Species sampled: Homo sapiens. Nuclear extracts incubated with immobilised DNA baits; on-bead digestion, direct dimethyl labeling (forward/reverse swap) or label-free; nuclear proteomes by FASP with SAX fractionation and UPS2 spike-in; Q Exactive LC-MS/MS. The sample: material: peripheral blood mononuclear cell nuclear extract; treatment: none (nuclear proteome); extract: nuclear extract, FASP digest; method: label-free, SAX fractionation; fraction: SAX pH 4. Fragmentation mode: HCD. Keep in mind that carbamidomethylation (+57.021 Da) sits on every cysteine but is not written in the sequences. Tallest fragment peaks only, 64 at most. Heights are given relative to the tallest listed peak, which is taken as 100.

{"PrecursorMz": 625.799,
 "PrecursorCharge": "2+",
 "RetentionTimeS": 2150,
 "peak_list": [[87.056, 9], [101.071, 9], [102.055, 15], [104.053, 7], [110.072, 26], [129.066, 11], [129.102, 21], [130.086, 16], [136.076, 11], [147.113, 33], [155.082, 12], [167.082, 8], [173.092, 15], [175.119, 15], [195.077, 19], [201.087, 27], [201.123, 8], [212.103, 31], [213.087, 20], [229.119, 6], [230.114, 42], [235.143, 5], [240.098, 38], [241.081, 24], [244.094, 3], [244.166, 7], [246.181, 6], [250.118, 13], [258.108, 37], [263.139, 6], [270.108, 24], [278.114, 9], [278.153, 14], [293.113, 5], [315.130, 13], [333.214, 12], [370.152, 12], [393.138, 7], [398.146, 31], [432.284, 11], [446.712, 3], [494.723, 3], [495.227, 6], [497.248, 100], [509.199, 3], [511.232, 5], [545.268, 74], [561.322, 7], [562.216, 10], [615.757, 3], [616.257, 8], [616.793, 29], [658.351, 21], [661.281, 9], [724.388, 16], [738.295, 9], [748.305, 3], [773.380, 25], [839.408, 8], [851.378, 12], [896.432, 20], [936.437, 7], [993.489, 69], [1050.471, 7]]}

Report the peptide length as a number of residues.
It has 11 residues.

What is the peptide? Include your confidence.
  QEPGDYEVSVK - almost certain, 99%

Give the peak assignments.
147.113 is y1+; 246.181 is y2+; 333.214 is y3+; 432.284 is y4+; 561.322 is y5+; 724.388 is y6+; 839.408 is y7+; 896.432 is y8+; 993.489 is y9+; 497.248 is y9++; 258.108 is b2+; 129.102 is y1-H2O+; 130.086 is y1-NH3+; 240.098 is b2-H2O+; 241.081 is b2-NH3+; 509.199 is b5-H2O+; 101.071 is a1+; 230.114 is a2+; 616.793 is precursor-H2O++; 155.082 is internal-PG; 201.123 is internal-EV-CO; 229.119 is internal-EV; 270.108 is internal-PGD; 293.113 is internal-YE; 562.216 is internal-PGDYE; 661.281 is internal-PGDYEV; 102.055 is immonium E; 136.076 is immonium Y

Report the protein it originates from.
Filamin-A (FLNA, P21333), residues 2300 to 2310.

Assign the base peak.
For m/z 497.248, the assignment is y9++: the last 9 residues (PGDYEVSVK), charge 2+.